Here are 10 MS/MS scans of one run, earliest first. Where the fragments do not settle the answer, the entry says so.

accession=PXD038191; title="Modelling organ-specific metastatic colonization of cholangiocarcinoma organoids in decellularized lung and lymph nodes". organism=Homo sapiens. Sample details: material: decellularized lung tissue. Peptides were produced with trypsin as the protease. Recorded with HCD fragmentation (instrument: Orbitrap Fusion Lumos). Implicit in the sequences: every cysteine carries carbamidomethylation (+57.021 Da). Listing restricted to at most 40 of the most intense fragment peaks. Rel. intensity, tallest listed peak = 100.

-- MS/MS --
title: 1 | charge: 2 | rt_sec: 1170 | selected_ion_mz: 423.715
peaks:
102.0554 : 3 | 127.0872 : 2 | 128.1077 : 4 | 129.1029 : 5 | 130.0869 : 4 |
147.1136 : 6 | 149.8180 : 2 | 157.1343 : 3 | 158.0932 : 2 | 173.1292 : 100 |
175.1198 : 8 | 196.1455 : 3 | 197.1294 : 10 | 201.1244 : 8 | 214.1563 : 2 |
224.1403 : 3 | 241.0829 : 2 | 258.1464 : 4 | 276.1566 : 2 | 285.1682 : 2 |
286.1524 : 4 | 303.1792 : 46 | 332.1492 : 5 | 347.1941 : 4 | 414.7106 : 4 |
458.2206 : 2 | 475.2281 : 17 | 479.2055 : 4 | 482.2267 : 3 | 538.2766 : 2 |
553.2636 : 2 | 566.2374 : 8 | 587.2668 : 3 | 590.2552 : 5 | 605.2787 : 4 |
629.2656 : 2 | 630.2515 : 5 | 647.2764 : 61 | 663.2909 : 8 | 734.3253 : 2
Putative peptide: QLQ[+0.9840]EAEK
Confidence: 0.80
Fragment matches: 102.0554: Imm-E; 129.1029: y1-H2O+; 130.0869: y1-NH3+; 147.1136: y1+; 214.1563: a2+; 224.1403: b2-H2O+; 258.1464: y2-H2O+; 276.1566: y2+; 347.1941: y3+; 414.7106: precursor-H2O++; 458.2206: y4-H2O+; 482.2267: b4-H2O+; 553.2636: b5-H2O+; 587.2668: y5-H2O+; 605.2787: y5+

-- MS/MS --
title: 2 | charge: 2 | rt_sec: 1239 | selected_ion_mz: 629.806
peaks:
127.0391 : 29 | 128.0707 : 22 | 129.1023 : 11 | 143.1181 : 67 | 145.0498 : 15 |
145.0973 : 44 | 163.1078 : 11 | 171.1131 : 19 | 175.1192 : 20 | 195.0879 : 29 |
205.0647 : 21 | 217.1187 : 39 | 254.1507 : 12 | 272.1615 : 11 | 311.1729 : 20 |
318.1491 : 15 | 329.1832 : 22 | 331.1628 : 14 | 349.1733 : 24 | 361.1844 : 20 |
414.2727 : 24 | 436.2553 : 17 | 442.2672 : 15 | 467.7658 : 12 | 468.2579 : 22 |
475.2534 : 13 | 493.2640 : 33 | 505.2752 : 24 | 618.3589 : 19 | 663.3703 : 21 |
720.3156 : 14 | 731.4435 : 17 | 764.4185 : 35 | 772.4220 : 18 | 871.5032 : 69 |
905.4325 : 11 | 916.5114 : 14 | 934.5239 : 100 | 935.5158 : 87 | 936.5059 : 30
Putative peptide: HGKPECPVHPT
Confidence: 0.30
Fragment matches: 195.0879: b2+; 217.1187: y2+; 905.4325: b8+

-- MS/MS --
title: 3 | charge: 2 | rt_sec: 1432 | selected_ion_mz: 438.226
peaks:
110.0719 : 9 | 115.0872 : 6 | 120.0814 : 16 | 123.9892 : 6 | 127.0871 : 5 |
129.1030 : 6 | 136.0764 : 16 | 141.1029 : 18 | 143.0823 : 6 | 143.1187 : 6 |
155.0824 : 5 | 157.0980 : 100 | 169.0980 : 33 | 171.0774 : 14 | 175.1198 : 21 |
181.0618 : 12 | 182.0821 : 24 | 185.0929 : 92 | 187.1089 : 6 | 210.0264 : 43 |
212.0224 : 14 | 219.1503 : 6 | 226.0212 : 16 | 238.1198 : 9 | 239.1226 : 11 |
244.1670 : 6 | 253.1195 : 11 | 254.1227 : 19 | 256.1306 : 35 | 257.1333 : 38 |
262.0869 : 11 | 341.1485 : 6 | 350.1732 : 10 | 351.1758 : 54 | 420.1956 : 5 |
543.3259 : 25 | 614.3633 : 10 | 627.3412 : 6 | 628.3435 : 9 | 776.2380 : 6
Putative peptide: NM[+15.9949]APITGR
Confidence: 0.45
Fragment matches: 175.1198: y1+; 262.0869: b2+; 543.3259: y5+; 614.3633: y6+

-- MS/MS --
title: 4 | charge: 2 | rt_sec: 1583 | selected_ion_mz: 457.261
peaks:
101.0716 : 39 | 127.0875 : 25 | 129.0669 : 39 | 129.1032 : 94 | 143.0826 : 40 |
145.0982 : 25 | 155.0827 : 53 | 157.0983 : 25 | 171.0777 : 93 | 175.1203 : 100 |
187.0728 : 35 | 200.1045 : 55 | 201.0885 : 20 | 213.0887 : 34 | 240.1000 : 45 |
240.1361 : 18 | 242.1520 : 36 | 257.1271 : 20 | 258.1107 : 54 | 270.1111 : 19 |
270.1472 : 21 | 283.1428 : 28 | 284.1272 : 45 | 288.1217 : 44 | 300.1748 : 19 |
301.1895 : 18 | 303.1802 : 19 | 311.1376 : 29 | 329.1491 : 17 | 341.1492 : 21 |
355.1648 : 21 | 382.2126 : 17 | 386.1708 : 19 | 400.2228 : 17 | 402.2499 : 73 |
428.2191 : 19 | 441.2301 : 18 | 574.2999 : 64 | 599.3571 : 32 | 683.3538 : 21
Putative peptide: GVGTPAAAAAK
Confidence: 0.30
Fragment matches: 129.1032: a2+; 157.0983: b2+; 300.1748: y7++; 599.3571: y7+

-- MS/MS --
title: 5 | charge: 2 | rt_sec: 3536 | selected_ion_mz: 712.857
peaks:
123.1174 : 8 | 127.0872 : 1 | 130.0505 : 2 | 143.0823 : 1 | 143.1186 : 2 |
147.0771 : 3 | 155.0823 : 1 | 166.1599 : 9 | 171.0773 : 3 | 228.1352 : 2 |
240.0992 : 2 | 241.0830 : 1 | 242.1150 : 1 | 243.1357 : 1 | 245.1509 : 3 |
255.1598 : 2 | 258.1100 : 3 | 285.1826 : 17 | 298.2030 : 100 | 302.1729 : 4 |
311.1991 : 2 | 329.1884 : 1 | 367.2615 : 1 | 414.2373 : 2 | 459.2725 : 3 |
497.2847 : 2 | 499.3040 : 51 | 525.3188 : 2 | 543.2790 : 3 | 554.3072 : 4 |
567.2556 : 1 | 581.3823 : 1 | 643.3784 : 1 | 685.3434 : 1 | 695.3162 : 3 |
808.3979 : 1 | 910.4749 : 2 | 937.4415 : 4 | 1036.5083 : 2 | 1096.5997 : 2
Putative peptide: HETAQQLEVLEQ
Confidence: 0.90
Chemical formula: C60H97N17O23
Specificity: one end was not made by the enzyme
Fragment matches: 130.0505: y1-NH3+; 147.0771: y1+; 258.1100: y2-H2O+; 567.2556: b5+; 695.3162: b6+; 808.3979: b7+; 937.4415: b8+; 1036.5083: b9+

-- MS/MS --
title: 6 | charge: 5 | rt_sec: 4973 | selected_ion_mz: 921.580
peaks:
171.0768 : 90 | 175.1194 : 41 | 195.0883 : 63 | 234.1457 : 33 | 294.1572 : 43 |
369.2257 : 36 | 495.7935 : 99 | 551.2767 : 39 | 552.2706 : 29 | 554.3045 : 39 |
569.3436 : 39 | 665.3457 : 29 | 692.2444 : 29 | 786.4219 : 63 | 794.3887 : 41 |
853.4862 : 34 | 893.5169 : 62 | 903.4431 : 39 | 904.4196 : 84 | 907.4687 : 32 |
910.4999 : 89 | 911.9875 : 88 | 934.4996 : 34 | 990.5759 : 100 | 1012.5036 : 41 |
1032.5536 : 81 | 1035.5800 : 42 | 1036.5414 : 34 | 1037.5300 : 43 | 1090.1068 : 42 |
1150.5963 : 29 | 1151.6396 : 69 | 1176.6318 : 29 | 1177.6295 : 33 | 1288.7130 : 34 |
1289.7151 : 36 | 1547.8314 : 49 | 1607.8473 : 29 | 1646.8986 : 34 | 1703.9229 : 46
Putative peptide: CVSTN[+0.9840]M[+15.9949]CIPASFHCDEESDCPDRSDEFGCMPPQVVTPPR as its M+2 isotope
Confidence: 0.55
Fragment matches: 175.1194: y1+; 369.2257: y3+; 495.7935: y9++; 569.3436: y5+; 692.2444: b6-H2O+; 893.5169: y8+; 990.5759: y9+

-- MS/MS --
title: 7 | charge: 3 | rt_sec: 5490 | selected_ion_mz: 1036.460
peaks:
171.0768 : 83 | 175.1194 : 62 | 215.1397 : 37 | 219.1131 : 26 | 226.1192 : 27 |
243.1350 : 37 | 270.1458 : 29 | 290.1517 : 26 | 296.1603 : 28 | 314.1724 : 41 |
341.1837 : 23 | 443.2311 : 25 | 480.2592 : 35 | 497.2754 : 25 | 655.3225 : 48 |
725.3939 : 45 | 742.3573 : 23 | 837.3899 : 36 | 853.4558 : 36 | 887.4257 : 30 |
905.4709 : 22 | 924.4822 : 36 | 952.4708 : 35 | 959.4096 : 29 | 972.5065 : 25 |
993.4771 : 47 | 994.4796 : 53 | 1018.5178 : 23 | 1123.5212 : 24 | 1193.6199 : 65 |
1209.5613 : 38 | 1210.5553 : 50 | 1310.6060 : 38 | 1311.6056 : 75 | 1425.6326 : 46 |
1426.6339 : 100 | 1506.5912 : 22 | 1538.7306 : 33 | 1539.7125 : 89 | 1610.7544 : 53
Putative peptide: IALAVEICACPPAYAGDSCQGCSPGYYR as its M+1 isotope
Confidence: 0.60
Fragment matches: 175.1194: y1+; 655.3225: y5+; 742.3573: y6+; 959.4096: y8+; 1506.5912: y13+

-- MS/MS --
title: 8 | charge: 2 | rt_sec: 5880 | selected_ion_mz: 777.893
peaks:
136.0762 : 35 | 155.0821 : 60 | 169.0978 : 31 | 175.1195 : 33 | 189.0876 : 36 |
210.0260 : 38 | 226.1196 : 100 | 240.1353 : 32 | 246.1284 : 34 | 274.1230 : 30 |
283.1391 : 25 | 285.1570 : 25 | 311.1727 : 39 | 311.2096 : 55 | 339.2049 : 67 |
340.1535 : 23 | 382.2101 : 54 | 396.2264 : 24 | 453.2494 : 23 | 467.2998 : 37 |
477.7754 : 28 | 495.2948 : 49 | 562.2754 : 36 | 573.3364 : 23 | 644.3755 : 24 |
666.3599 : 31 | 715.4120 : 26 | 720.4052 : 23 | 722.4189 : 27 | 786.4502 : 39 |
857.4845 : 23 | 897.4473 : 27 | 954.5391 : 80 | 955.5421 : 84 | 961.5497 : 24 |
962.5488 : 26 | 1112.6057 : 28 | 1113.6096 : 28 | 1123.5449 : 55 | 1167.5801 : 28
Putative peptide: CLILSWDYSLQR as its M+1 isotope
Confidence: 0.35
Fragment matches: 136.0762: Imm-Y; 175.1195: y1+; 246.1284: a2+; 274.1230: b2+; 666.3599: y5+; 1167.5801: y9+

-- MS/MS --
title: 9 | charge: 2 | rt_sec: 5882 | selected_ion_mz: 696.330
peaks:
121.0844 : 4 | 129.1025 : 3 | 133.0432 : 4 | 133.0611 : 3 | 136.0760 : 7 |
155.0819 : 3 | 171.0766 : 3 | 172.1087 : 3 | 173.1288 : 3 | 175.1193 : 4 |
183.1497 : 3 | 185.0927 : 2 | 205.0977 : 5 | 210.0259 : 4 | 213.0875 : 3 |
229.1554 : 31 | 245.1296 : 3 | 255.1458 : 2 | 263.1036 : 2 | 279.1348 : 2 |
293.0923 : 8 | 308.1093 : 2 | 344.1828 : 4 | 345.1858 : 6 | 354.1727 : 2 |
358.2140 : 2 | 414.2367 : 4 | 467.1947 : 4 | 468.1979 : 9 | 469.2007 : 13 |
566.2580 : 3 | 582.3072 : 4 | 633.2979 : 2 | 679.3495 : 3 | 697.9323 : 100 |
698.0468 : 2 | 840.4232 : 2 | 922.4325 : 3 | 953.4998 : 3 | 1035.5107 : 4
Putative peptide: KFSTMPFLFCN
Confidence: 0.35
Fragment matches: 133.0432: Imm-C(cam); 133.0611: y1+; 293.0923: y2+; 345.1858: b3-H2O+

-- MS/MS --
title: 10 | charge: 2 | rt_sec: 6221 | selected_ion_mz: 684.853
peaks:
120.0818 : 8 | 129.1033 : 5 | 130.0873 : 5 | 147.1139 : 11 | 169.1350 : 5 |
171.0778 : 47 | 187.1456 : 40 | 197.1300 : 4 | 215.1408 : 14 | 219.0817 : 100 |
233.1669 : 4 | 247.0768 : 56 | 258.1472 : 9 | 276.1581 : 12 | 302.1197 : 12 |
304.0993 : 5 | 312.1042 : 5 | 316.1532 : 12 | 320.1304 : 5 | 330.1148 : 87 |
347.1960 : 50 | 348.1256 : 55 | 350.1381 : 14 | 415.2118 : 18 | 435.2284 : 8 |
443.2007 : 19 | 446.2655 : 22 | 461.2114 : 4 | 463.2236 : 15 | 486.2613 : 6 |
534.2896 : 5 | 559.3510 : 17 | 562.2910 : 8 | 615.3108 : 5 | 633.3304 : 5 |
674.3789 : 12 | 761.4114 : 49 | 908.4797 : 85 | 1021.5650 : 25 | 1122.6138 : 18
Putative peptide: N[+0.9840]MTLFSDLVAEK
Confidence: 0.90
Chemical formula: C60H97N13O21S
Fragment matches: 120.0818: Imm-F; 129.1033: y1-H2O+; 130.0873: y1-NH3+; 147.1139: y1+; 187.1456: internal TL-CO; 197.1300: internal TL-H2O; 215.1408: internal TL; 219.0817: a2+; 247.0768: b2+; 258.1472: y2-H2O+; 276.1581: y2+; 316.1532: internal SDL; 320.1304: a3+; 330.1148: b3-H2O+; 347.1960: y3+; 348.1256: b3+; 350.1381: internal FSD; 443.2007: b4-H2O+; 446.2655: y4+; 461.2114: b4+; 463.2236: internal LFSD; 559.3510: y5+; 674.3789: y6+; 761.4114: y7+; 908.4797: y8+; 1021.5650: y9+; 1122.6138: y10+